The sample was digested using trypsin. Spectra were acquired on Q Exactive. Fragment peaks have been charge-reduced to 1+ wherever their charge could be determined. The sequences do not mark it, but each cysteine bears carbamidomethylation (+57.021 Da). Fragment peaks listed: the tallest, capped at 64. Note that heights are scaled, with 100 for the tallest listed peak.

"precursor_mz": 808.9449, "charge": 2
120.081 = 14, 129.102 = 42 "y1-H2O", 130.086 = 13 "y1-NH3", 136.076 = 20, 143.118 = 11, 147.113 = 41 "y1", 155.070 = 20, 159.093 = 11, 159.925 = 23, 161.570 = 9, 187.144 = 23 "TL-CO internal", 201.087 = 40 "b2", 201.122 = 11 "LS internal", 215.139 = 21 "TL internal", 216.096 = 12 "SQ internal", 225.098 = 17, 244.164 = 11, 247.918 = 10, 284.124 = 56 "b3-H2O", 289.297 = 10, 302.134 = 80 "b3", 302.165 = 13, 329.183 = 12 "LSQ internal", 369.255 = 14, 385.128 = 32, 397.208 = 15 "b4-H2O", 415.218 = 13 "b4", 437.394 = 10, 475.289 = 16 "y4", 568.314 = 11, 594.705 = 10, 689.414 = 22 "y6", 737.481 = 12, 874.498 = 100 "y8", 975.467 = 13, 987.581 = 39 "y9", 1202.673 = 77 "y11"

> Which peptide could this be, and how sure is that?
AETLSQLGQTLQSLK (firm, 99%)

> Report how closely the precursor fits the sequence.
Calculated m/z 808.9463 implies an error of -1.8 ppm.

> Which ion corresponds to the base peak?
The peak at m/z 874.498 comes from y8, that is, the last 8 residues (GQTLQSLK), charge 1+.

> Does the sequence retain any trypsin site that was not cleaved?
Zero missed sites.

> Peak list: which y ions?
y1, y4, y6, y8, y9 and y11.